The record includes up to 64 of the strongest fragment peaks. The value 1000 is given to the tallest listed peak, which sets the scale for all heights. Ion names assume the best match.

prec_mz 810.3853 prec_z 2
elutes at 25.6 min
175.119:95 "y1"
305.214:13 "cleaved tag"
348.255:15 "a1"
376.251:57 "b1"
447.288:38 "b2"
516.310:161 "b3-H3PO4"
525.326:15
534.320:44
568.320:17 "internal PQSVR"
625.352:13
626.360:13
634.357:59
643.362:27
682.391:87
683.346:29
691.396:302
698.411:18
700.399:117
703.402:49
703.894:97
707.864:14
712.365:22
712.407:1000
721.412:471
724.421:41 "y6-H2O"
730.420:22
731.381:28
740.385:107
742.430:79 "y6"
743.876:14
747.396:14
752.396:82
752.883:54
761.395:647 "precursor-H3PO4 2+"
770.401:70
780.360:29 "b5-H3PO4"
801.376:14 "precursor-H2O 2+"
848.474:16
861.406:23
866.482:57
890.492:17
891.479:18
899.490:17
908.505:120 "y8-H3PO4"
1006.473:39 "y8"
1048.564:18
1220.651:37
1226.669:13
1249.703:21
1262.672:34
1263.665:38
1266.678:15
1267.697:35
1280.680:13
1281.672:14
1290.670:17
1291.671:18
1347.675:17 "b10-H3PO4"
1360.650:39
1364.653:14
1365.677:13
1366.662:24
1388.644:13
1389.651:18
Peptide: [TMTpro]-AAS[Phospho]PS[Phospho]PQSVRR, 0.60; or [TMTpro]-AAS[Phospho]PSPQS[Phospho]VRR, 0.35
Source protein: Serine/arginine repetitive matrix protein 1 (SRRM1, Q8IYB3); Protein's organism: Homo sapiens; Observed mass: 1618.756 Da

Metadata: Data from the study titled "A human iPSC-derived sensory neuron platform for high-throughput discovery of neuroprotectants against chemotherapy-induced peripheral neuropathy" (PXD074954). Sample origin: Homo sapiens. Recorded for this sample: run type: fraction series; extract: Fe-NTA phosphopeptide enrichment; fraction: 7. The sample was digested using trypsin. Precursors were fragmented using HCD; instrument: Orbitrap Ascend.